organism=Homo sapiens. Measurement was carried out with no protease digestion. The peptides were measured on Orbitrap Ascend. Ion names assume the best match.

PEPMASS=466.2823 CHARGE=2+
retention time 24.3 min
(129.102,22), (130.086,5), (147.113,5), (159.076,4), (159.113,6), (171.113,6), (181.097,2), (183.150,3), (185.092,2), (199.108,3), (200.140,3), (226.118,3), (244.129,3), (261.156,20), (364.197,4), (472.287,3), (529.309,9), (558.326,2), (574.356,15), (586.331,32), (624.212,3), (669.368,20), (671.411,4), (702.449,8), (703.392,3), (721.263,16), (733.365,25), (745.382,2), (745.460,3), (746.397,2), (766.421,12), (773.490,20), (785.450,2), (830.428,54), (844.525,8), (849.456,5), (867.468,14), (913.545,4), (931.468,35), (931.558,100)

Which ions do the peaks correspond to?
- y1, 147.113
- y2, 261.156
- y5, 574.356
- y6, 702.449
- y7, 773.490
- y8, 844.525
- b2, 159.076
- b6, 558.326
- b7, 671.411
- b8, 785.450
- y1-H2O, 129.102
- y1-NH3, 130.086
- y2-NH3, 244.129
- precursor, 931.558

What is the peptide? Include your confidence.
SAAKSLLNK, 99%

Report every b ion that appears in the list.
b2, b6, b7 and b8.

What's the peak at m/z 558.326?
Assignment for m/z 558.326: b6, i.e. the first 6 residues (SAAKSL), charge 1+.

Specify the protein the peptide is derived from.
Calcium/calmodulin-dependent protein kinase type II subunit gamma (CAMK2G, Q13555), residues 315 to 323.

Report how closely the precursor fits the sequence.
A theoretical m/z of 466.2822 puts the error at +0.2 ppm.